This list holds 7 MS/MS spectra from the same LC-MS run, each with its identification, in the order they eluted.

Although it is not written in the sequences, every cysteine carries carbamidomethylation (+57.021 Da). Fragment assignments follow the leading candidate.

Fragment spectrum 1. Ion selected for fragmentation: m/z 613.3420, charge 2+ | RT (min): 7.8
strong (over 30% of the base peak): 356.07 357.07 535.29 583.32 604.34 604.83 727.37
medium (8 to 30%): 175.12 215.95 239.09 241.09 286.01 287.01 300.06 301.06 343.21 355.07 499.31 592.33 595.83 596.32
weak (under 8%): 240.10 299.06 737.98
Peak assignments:
mz,ion
175.12,y1
343.21,y3
499.31,y4
535.29,y10 2+
727.37,b7
596.32,y5-H2O
604.34,precursor-H2O 2+
604.83,precursor-NH3 2+
Proposed peptide: RVEGAVDRPAR [0.90]
Formula: C50H88N20O16; Precursor error: +0.6 ppm; Bonds covered: 4 of 10; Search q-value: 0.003

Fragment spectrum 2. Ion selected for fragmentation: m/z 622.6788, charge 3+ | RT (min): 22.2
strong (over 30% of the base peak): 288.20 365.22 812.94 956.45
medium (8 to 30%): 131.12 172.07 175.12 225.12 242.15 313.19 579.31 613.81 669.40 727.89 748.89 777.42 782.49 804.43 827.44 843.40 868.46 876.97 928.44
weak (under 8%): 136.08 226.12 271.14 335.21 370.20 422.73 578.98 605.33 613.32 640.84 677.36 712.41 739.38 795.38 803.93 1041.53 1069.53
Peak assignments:
mz,ion
669.40,y6
335.21,y6 2+
782.49,y7
677.36,y12 2+
727.89,y13 2+
777.42,y14 2+
812.94,y15 2+
876.97,y16 2+
242.15,b2
313.19,b3
803.93,y15-H2O 2+
804.43,y15-NH3 2+
868.46,y16-NH3 2+
225.12,b2-NH3
Proposed peptide: IQAVTANRDDIPARPTK [0.90]
Formula: C79H136N26O26; Precursor error: +1.4 ppm; Bonds covered: 7 of 16; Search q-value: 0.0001

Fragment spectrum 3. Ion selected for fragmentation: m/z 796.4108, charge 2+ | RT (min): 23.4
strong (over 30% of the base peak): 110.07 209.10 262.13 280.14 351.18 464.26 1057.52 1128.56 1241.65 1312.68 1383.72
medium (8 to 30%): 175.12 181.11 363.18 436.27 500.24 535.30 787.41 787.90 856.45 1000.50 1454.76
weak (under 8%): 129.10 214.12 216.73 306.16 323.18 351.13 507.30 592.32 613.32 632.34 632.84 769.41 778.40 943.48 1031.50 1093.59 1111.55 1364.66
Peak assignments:
mz,ion
175.12,y1
306.16,y2
363.18,y3
500.24,y4
613.32,y5
769.41,y7
856.45,y8
943.48,y9
1000.50,y10
1057.52,y11
1128.56,y12
1241.65,y13
1312.68,y14
1383.72,y15
1454.76,y16
209.10,b2
280.14,b3
351.18,b4
464.26,b5
535.30,b6
592.32,b7
262.13,b3-H2O
181.11,a2
323.18,a4
436.27,a5
507.30,a6
787.41,precursor-H2O 2+
787.90,precursor-NH3 2+
214.12,internal-AAA
110.07,imm H
Proposed peptide: HAAAIAGGSSGVLHGMR [0.99]
Formula: C66H110N24O20S; Precursor error: +1.4 ppm; Bonds covered: 15 of 16; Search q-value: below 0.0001

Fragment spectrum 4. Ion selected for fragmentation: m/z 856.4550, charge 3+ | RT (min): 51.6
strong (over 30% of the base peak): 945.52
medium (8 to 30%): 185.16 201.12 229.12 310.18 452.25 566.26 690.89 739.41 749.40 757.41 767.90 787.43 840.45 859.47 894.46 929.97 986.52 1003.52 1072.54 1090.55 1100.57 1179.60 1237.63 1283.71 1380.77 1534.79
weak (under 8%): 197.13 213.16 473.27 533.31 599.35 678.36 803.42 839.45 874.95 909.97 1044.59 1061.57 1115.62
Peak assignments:
mz,ion
678.36,y6
749.40,y7
945.52,y9
473.27,y9 2+
1044.59,y10
1115.62,y11
1283.71,y13
1380.77,y14
690.89,y14 2+
739.41,y15 2+
566.26,b5
1003.52,b10
1090.55,b11
859.47,y18-NH3 2+
1072.54,b11-H2O
197.13,internal-VP
533.31,internal-PPPAAV
Proposed peptide: EELGHPLGVASPPPAAVPVAMTTAVR [0.90]
Formula: C114H187N31O34S; Precursor error: -5.7 ppm; Bonds covered: 10 of 25; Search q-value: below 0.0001

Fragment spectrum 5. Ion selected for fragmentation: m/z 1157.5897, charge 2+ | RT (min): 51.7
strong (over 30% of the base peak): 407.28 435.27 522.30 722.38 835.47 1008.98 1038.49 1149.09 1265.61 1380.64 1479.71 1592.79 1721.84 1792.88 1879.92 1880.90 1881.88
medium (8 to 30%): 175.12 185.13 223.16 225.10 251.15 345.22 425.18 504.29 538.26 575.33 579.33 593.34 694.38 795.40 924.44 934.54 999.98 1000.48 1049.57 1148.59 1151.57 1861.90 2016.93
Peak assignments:
mz,ion
175.12,y1
345.22,y3
579.33,y5
795.40,y7
924.44,y8
1038.49,y9
1151.57,y10
1265.61,y11
1380.64,y12
1479.71,y13
1592.79,y14
1721.84,y15
1792.88,y16
1879.92,y17
1008.98,y18 2+
185.13,b2
435.27,b4
522.30,b5
593.34,b6
722.38,b7
835.47,b8
934.54,b9
1049.57,b10
1861.90,y17-H2O
999.98,y18-H2O 2+
1000.48,y18-NH3 2+
504.29,b5-H2O
575.33,b6-H2O
407.28,a4
1148.59,precursor-H2O 2+
1149.09,precursor-NH3 2+
223.16,internal-LH-CO
225.10,internal-HS
251.15,internal-LH
425.18,internal-HSAE
Proposed peptide: ALLHSAEIVDNINESESFGIR [0.99]
Formula: C100H160N28O35; Precursor error: +2.1 ppm; Bonds covered: 16 of 20; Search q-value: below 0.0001

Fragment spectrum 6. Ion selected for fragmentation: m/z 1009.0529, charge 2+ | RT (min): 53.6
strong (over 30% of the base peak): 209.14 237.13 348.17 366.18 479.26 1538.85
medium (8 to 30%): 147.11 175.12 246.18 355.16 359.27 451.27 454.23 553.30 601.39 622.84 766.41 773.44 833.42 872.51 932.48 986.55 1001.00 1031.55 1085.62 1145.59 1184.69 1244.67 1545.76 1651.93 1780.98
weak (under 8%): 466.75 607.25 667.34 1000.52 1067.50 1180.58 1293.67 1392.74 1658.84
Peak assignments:
mz,ion
147.11,y1
246.18,y2
359.27,y3
601.39,y5
773.44,y7
872.51,y8
986.55,y9
1085.62,y10
1184.69,y11
1538.85,y14
1651.93,y15
1780.98,y16
237.13,b2
366.18,b3
479.26,b4
833.42,b7
932.48,b8
1031.55,b9
1145.59,b10
1244.67,b11
622.84,b11 2+
1545.76,b14
1658.84,b15
348.17,b3-H2O
209.14,a2
451.27,a4
355.16,internal-PEQ
454.23,internal-PEQV
553.30,internal-PEQVV
667.34,internal-PEQVVN
Proposed peptide: HVEIPEQVVNVGDEILVK [0.99]
Formula: C90H149N23O29; Precursor error: +1.0 ppm; Bonds covered: 13 of 17; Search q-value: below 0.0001

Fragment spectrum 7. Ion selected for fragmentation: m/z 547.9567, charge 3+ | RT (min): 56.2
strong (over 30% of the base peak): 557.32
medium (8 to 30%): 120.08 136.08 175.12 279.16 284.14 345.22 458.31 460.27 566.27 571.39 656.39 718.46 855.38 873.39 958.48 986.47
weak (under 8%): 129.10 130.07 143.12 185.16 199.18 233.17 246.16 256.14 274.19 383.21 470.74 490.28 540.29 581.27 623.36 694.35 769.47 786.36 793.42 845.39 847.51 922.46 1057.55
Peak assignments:
mz,ion
175.12,y1
274.19,y2
460.27,y3
557.32,y4
279.16,y4 2+
656.39,y5
769.47,y6
566.27,b4
786.36,b6
873.39,b7
986.47,b8
540.29,y4-NH3
855.38,b7-H2O
845.39,a7
958.48,a8
256.14,internal-PW-CO
284.14,internal-PW
120.08,imm F
136.08,imm Y
Proposed peptide: FRFDYGSIVPWVR [0.99]
Formula: C80H112N20O18; Precursor error: +1.2 ppm; Bonds covered: 8 of 12; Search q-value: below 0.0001

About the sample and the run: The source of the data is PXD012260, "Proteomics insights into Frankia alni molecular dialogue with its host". The material is from Frankia alni ACN14a. Sample details: strain: ACN14a. Digestion was done with trypsin. Mass spectrometer used: Q Exactive.